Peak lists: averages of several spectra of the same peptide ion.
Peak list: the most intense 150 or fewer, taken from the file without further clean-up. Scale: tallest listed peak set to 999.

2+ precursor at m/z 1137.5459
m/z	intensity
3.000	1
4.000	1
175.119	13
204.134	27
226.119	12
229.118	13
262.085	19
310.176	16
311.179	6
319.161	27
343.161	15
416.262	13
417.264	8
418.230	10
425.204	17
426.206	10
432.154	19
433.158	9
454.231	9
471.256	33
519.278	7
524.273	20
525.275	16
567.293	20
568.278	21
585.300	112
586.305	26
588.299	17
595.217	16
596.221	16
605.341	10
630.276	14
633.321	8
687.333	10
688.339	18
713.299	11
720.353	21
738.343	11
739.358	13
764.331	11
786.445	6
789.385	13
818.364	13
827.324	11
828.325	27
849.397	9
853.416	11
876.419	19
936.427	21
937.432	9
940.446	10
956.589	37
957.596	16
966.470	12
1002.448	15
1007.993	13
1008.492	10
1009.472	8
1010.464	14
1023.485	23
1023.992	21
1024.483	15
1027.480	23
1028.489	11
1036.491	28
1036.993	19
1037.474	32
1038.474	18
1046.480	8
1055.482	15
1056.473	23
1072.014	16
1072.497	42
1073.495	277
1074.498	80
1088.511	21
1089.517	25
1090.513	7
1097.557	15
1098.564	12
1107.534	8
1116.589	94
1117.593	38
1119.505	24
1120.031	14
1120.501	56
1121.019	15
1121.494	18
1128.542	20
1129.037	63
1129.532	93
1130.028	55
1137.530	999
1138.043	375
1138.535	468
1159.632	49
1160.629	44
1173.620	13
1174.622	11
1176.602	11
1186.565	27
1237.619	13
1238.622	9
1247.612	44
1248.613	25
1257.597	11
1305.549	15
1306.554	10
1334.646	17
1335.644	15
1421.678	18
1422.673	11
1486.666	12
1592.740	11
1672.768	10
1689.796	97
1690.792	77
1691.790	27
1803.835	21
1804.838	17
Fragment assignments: {"204.13": "y2", "319.16": "y3", "418.23": "y4", "519.28": "y5", "633.32": "y6", "720.35": "y7", "849.40": "y8", "936.43": "y9", "1037.47": "y10", "1247.61": "y12", "1334.65": "y13", "1421.68": "y14", "1592.74": "y16", "1689.80": "y17", "1803.84": "y18", "966.47": "y19 2+", "1023.49": "y20 2+", "229.12": "b2", "343.16": "b3", "471.26": "b4", "585.30": "b5", "853.42": "b8", "940.45": "b9", "1027.48": "b10", "1237.62": "b12", "1672.77": "y17-NH3", "454.23": "b4-NH3", "567.29": "b5-H2O", "568.28": "b5-NH3", "1009.47": "b10-H2O", "1055.48": "b21-H2O 2+", "1128.54": "prec-H2O 2+", "1129.04": "prec-NH3 2+", "586.31": "b5 iso1", "937.43": "y9 iso1", "1023.99": "y20 2+ iso1", "1024.48": "y20 2+ iso2", "1028.49": "b10 iso1", "1038.47": "y10 iso1", "1129.53": "prec-NH3 2+ iso1", "1130.03": "prec-NH3 2+ iso2", "1238.62": "b12 iso1", "1248.61": "y12 iso1", "1335.64": "y13 iso1", "1422.67": "y14 iso1", "1690.79": "y17 iso1", "1691.79": "y17 iso2", "1804.84": "y18 iso1"}
Putative peptide: VENKNPGNSSPITSESNTVDGK
P(correct): 0.99
Close rivals: none
Modifications: none; Formula: C92H152N28O39; Monoisotopic mass: 2273.0771 Da; Bond coverage: 17 of 21; Protein match: Colicin I receptor (cirA, P17315); Position in protein: 299-320; Order not shown by the fragments: V1-E2, G7-N8, P11-I12, G21-K22

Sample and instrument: Taxonomy: Escherichia coli. Fragmentation = HCD.